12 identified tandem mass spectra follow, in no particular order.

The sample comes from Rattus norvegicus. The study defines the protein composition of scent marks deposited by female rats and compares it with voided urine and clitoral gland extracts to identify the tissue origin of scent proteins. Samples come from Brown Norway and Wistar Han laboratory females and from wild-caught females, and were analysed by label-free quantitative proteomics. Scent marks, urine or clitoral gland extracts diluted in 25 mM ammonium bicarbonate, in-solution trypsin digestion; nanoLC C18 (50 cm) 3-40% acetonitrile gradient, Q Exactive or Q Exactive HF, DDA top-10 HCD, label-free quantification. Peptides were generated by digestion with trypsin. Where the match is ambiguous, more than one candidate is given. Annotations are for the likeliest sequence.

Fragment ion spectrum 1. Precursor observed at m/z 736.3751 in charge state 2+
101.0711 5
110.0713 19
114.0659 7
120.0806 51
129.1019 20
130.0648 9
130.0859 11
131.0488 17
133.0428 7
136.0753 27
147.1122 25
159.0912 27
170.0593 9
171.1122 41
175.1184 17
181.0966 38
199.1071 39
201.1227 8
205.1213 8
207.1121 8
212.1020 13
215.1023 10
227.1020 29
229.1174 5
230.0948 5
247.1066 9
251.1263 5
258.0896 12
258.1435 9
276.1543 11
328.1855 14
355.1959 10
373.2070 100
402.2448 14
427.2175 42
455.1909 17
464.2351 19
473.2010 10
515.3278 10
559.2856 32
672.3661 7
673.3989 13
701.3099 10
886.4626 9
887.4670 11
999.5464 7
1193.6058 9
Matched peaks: 147.1122 [y1]; 276.1543 [y2]; 373.2070 [y3]; 559.2856 [y4]; 672.3661 [y5]; 886.4626 [y7]; 999.5464 [y8]; 473.2010 [b4]; 701.3099 [b6]; 129.1019 [y1-H2O]; 130.0859 [y1-NH3]; 258.1435 [y2-H2O]; 355.1959 [y3-H2O]; 455.1909 [b4-H2O]; 247.1066 [a2]; 328.1855 [int. LDV]; 427.2175 [int. PTLD]; 101.0711 [immonium Q]; 136.0753 [immonium Y]; 159.0912 [immonium W]
Interpretation: (pyro)-QYPTLDVIWPEK (confidence 99%)
Modified residues: cyclisation to pyroglutamate on the N-terminus
Monoisotopic mass: 1470.7395 Da
Organism: Rattus norvegicus

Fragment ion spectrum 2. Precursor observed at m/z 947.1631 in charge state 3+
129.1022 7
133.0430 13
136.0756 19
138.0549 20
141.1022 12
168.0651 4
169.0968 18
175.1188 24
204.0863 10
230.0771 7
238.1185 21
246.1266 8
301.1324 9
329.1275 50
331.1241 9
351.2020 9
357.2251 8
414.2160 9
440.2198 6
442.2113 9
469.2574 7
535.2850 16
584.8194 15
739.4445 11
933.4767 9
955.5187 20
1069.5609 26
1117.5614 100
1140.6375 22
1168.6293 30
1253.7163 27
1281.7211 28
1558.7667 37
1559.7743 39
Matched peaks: 175.1188 [y1]; 933.4767 [y8]; 1117.5614 [y10]; 1558.7667 [y14]; 357.2251 [b3]; 739.4445 [b7]; 955.5187 [b9]; 1069.5609 [b10]; 535.2850 [b10²⁺]; 1168.6293 [b11]; 584.8194 [b11²⁺]; 1281.7211 [b12]; 469.2574 [b9-H2O²⁺]; 1140.6375 [a11]; 1253.7163 [a12]; 141.1022 [int. PA-CO]; 169.0968 [int. PA]; 230.0771 [int. DN]; 329.1275 [int. PAC(cam)]; 331.1241 [int. TDN]; 442.2113 [int. IPAC(cam)]; 133.0430 [immonium C(cam)]; 136.0756 [immonium Y]; 1559.7743 [y14 isotope]
Interpretation: LSRPATITDNVIPAC(cam)LPSPNYVVADR (confidence 90%)
Modified residues: carbamidomethylation on C15
Monoisotopic mass: 2838.4698 Da
Organism: Rattus norvegicus

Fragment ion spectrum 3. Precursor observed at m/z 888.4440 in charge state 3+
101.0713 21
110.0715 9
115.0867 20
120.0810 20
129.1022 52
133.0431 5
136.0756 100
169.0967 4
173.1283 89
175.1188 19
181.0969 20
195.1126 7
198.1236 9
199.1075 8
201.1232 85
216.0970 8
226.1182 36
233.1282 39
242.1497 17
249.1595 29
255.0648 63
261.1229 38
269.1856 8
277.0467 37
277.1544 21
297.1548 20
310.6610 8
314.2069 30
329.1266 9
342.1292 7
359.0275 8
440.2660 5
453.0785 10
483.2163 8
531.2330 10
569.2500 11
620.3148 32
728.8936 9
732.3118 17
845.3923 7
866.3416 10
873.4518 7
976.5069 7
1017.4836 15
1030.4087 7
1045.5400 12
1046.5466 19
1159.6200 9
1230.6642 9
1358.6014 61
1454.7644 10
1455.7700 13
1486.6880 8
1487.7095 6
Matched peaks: 175.1188 [y1]; 569.2500 [y4]; 732.3118 [y5]; 845.3923 [y6]; 1017.4836 [y8]; 1358.6014 [y11]; 1486.6880 [y12]; 201.1232 [b2]; 314.2069 [b3]; 1159.6200 [b10-H2O]; 173.1283 [a2]; 216.0970 [int. NT]; 242.1497 [int. LQ]; 249.1595 [int. LY-CO]; 277.1544 [int. LY]; 342.1292 [int. PED]; 101.0713 [immonium Q]; 133.0431 [immonium C(cam)]; 136.0756 [immonium Y]
Interpretation: SILYLQMNTLKPEDTAIYYC(cam)AR (confidence 90%)
Modified residues: carbamidomethylation on C20
Monoisotopic mass: 2662.3135 Da

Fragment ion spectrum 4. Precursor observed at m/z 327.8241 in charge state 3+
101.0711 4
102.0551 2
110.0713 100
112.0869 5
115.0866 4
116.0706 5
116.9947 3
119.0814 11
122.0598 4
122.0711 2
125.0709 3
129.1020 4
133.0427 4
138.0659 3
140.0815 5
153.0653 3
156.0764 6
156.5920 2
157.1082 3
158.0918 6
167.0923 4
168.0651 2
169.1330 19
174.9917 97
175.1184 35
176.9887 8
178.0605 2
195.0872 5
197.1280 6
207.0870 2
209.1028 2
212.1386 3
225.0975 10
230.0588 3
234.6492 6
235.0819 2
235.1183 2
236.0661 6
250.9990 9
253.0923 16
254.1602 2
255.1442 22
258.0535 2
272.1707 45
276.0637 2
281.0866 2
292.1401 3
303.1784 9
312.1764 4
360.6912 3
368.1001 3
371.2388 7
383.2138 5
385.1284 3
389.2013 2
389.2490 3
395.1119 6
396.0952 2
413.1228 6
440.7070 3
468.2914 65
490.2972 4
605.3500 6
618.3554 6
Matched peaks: 175.1184 [y1]; 272.1707 [y2]; 371.2388 [y3]; 468.2914 [y4]; 234.6492 [y4²⁺]; 605.3500 [y5]; 303.1784 [y5²⁺]; 360.6912 [y6²⁺]; 440.7070 [y7²⁺]; 157.1082 [y1-H2O]; 158.0918 [y1-NH3]; 254.1602 [y2-H2O]; 255.1442 [y2-NH3]; 169.1330 [int. PV-CO]; 197.1280 [int. PV]; 225.0975 [int. DH-CO]; 235.1183 [int. HP]; 253.0923 [int. DH]; 276.0637 [int. C(cam)D]; 413.1228 [int. C(cam)DH]; 110.0713 [immonium H]; 112.0869 [immonium R-NH3]; 133.0427 [immonium C(cam)]
Interpretation: TC(cam)DHPVPR (confidence 99%)
Modified residues: carbamidomethylation on C2
Monoisotopic mass: 980.4498 Da
Organism: Rattus norvegicus

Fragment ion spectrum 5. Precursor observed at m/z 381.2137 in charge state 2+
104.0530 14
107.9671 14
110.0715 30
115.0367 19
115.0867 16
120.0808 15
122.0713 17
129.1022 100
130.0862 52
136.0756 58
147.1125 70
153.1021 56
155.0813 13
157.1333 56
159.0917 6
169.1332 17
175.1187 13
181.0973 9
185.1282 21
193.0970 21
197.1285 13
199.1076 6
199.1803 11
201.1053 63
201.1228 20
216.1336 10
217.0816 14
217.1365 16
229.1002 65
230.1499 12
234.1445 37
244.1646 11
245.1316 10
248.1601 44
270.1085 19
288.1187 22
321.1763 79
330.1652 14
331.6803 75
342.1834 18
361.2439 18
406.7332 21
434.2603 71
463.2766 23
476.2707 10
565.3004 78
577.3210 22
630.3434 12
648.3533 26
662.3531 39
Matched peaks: 147.1125 [y1]; 234.1445 [y2]; 321.1763 [y3]; 434.2603 [y4]; 565.3004 [y5]; 662.3531 [y6]; 331.6803 [y6²⁺]; 197.1285 [b2]; 129.1022 [y1-H2O]; 130.0862 [y1-NH3]; 216.1336 [y2-H2O]; 169.1332 [a2]; 342.1834 [int. PML]; 104.0530 [immonium M]
Interpretation: VPMLSSK (confidence 99%)
Modified residues: none
Monoisotopic mass: 760.4153 Da
Organism: Rattus norvegicus

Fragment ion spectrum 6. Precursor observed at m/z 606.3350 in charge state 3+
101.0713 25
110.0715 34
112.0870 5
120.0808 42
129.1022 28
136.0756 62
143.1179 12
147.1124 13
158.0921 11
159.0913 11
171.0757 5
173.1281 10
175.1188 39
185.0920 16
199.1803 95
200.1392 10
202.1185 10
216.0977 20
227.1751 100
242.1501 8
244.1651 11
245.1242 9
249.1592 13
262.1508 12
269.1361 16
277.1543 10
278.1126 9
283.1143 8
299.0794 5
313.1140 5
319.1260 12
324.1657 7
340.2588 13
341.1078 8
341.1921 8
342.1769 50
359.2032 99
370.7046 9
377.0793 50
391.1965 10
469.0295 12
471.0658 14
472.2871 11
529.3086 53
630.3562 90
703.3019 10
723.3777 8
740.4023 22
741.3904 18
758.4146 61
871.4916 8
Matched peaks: 175.1188 [y1]; 262.1508 [y2]; 359.2032 [y3]; 472.2871 [y4]; 529.3086 [y5]; 630.3562 [y6]; 758.4146 [y7]; 871.4916 [y8]; 227.1751 [b2]; 340.2588 [b3]; 158.0921 [y1-NH3]; 245.1242 [y2-NH3]; 341.1921 [y3-H2O]; 342.1769 [y3-NH3]; 740.4023 [y7-H2O]; 741.3904 [y7-NH3]; 370.7046 [y7-H2O²⁺]; 199.1803 [a2]; 185.0920 [int. PS]; 216.0977 [int. NT]; 242.1501 [int. LQ]; 249.1592 [int. IY-CO]; 277.1543 [int. IY]; 278.1126 [int. YN]; 391.1965 [int. IYN]; 101.0713 [immonium Q]; 112.0870 [immonium R-NH3]; 136.0756 [immonium Y]
Interpretation: LLIYNTNNLQTGIPSR (confidence 99%)
Modified residues: none
Monoisotopic mass: 1815.9843 Da

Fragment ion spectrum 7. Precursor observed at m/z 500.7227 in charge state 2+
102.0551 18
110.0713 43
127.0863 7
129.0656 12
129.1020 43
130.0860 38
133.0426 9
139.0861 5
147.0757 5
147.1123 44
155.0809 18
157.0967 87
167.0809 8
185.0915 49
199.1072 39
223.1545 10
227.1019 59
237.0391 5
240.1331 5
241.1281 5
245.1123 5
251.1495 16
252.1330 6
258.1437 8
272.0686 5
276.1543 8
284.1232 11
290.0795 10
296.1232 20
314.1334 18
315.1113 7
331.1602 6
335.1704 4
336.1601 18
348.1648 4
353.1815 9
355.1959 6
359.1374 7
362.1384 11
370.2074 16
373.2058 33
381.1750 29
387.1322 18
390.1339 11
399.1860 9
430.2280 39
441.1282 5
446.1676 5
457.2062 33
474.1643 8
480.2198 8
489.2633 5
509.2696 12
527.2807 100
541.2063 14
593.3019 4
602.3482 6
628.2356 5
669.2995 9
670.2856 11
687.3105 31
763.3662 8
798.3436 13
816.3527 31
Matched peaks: 147.1123 [y1]; 276.1543 [y2]; 373.2058 [y3]; 430.2280 [y4]; 527.2807 [y5]; 687.3105 [y6]; 816.3527 [y7]; 457.2062 [y8²⁺]; 185.0915 [b2]; 314.1334 [b3]; 474.1643 [b4]; 628.2356 [b6]; 129.1020 [y1-H2O]; 130.0860 [y1-NH3]; 258.1437 [y2-H2O]; 355.1959 [y3-H2O]; 509.2696 [y5-H2O]; 669.2995 [y6-H2O]; 670.2856 [y6-NH3]; 798.3436 [y7-H2O]; 167.0809 [b2-H2O]; 296.1232 [b3-H2O]; 157.0967 [a2]; 446.1676 [a4]; 127.0863 [int. PG-CO]; 155.0809 [int. PG]; 199.1072 [int. PE-CO]; 227.1019 [int. PE]; 252.1330 [int. PGP]; 272.0686 [int. EC(cam)-H2O]; 284.1232 [int. GPE]; 290.0795 [int. EC(cam)]; 315.1113 [int. C(cam)PG]; 381.1750 [int. PGPE]; 387.1322 [int. PEC(cam)]; 541.2063 [int. PEC(cam)PG]; 102.0551 [immonium E]; 133.0426 [immonium C(cam)]
Interpretation: SPEC(cam)PGPEK (confidence 99%)
Modified residues: carbamidomethylation on C4
Monoisotopic mass: 999.4331 Da
Organism: Rattus norvegicus

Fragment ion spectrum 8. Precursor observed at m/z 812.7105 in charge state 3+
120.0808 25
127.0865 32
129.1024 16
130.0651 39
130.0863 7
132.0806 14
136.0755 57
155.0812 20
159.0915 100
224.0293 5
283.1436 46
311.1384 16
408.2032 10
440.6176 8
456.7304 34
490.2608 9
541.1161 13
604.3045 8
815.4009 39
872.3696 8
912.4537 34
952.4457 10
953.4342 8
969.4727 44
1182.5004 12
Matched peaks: 490.2608 [y5]; 604.3045 [y6]; 815.4009 [y8]; 408.2032 [y8²⁺]; 912.4537 [y9]; 456.7304 [y9²⁺]; 969.4727 [y10]; 311.1384 [b2]; 953.4342 [b8]; 1182.5004 [b10]; 129.1024 [y1-H2O]; 130.0863 [y1-NH3]; 952.4457 [y10-NH3]; 283.1436 [a2]; 127.0865 [int. GP-CO]; 155.0812 [int. GP]; 120.0808 [immonium F]; 136.0755 [immonium Y]; 159.0915 [immonium W]
Interpretation: YFENGKDVNDWVGPPNNNGATK (confidence 90%)
Modified residues: none
Monoisotopic mass: 2435.1142 Da

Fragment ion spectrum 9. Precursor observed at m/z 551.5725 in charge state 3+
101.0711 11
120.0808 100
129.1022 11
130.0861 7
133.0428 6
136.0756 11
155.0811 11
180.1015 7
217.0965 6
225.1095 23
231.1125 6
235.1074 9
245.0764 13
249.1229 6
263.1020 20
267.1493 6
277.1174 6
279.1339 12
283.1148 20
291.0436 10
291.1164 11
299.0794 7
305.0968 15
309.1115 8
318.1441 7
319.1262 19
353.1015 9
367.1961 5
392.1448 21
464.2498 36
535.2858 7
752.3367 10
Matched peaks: 367.1961 [y3]; 464.2498 [y4]; 535.2858 [y5]; 752.3367 [y7]; 263.1020 [b2]; 392.1448 [b3]; 129.1022 [y1-H2O]; 130.0861 [y1-NH3]; 235.1074 [a2]; 155.0811 [int. PG]; 245.0764 [int. DE]; 249.1229 [int. EF-CO]; 277.1174 [int. EF]; 318.1441 [int. PGY]; 101.0711 [immonium Q]; 120.0808 [immonium F]; 133.0428 [immonium C(cam)]; 136.0756 [immonium Y]
Interpretation: FDEFFSQGC(cam)APGYK (confidence 90%)
Modified residues: carbamidomethylation on C9
Monoisotopic mass: 1651.6977 Da

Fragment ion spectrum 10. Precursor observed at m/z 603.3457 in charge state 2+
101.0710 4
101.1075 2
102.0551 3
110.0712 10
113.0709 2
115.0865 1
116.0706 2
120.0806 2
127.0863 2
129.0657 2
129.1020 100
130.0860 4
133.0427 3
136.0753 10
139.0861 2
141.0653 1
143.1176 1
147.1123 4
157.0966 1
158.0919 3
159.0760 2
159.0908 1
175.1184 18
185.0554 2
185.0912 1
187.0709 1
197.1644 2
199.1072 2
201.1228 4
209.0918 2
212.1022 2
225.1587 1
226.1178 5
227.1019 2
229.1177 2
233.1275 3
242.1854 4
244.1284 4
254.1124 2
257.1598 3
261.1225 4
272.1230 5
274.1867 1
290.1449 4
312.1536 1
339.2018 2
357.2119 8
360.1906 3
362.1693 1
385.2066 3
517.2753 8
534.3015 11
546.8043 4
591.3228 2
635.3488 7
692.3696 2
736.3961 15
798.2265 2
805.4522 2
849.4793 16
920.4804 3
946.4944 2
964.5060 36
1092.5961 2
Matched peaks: 175.1184 [y1]; 274.1867 [y2]; 534.3015 [y4]; 635.3488 [y5]; 736.3961 [y6]; 849.4793 [y7]; 964.5060 [y8]; 1092.5961 [y9]; 546.8043 [y9²⁺]; 242.1854 [b2]; 357.2119 [b3]; 158.0919 [y1-NH3]; 257.1598 [y2-NH3]; 517.2753 [y4-NH3]; 360.1906 [y6-NH3²⁺]; 946.4944 [y8-H2O]; 225.1587 [b2-NH3]; 339.2018 [b3-H2O]; 199.1072 [int. TP]; 201.1228 [int. DL-CO]; 229.1177 [int. DL]; 233.1275 [int. PY-CO]; 244.1284 [int. KD]; 261.1225 [int. PY]; 362.1693 [int. TPY]; 101.1075 [immonium K]; 136.0753 [immonium Y]
Interpretation: IKDLTTPYVR (confidence 99%)
Modified residues: none
Monoisotopic mass: 1204.6816 Da
Organism: Rattus norvegicus

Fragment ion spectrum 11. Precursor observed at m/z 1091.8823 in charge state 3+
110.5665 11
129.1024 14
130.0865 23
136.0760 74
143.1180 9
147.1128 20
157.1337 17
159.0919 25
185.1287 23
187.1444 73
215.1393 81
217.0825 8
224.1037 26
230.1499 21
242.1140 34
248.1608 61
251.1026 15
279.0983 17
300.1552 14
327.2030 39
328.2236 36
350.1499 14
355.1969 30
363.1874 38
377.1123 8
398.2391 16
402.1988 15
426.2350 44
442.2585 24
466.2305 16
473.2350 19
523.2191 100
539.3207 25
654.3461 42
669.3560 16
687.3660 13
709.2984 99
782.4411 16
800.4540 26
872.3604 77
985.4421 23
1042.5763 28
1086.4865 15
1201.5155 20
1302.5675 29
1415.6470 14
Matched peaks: 147.1128 [y1]; 248.1608 [y2]; 363.1874 [y3]; 523.2191 [y4]; 709.2984 [y5]; 872.3604 [y6]; 985.4421 [y7]; 1086.4865 [y8]; 1201.5155 [y9]; 1302.5675 [y10]; 1415.6470 [y11]; 215.1393 [b2]; 328.2236 [b3]; 687.3660 [b7]; 800.4540 [b8]; 1042.5763 [b10]; 129.1024 [y1-H2O]; 130.0865 [y1-NH3]; 230.1499 [y2-H2O]; 669.3560 [b7-H2O]; 782.4411 [b8-H2O]; 187.1444 [a2]; 157.1337 [int. IA-CO]; 185.1287 [int. IA]; 217.0825 [int. TD]; 224.1037 [int. PSG-H2O]; 242.1140 [int. PSG]; 251.1026 [int. DY-CO]; 279.0983 [int. DY]; 300.1552 [int. AID]; 350.1499 [int. YW]; 355.1969 [int. PSGI]; 377.1123 [int. C(cam)DT]; 402.1988 [int. SSNL]; 426.2350 [int. PSGIA]; 539.3207 [int. PSGIAI]; 136.0760 [immonium Y]; 159.0919 [immonium W]
Interpretation: TLIASSNLLEPSGIAIDYLTDTLYWC(cam)DTK (confidence 99%)
Modified residues: carbamidomethylation on C26
Monoisotopic mass: 3272.6163 Da
Organism: Rattus norvegicus

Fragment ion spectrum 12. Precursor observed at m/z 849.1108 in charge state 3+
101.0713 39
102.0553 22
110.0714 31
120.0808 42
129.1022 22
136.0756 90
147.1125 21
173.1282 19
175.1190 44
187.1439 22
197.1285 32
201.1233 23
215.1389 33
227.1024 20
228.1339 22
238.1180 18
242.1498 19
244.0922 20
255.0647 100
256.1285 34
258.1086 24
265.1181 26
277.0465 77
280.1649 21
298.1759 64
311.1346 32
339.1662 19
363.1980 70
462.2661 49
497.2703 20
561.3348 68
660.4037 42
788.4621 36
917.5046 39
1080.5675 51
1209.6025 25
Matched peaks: 175.1190 [y1]; 363.1980 [y3]; 462.2661 [y4]; 561.3348 [y5]; 660.4037 [y6]; 788.4621 [y7]; 917.5046 [y8]; 1080.5675 [y9]; 1209.6025 [y10]; 215.1389 [b2]; 197.1285 [b2-H2O]; 298.1759 [b3-H2O]; 187.1439 [a2]; 227.1024 [int. PE]; 228.1339 [int. QV]; 238.1180 [int. PGT-H2O]; 242.1498 [int. IQ]; 256.1285 [int. PGT]; 258.1086 [int. QE]; 497.2703 [int. PGTLQ]; 101.0713 [immonium Q]; 102.0553 [immonium E]; 136.0756 [immonium Y]
Interpretation: ITTIQGPEPGTLQEYEQVVVSTR (confidence 90%)
Modified residues: none
Monoisotopic mass: 2544.3071 Da
Organism: Rattus norvegicus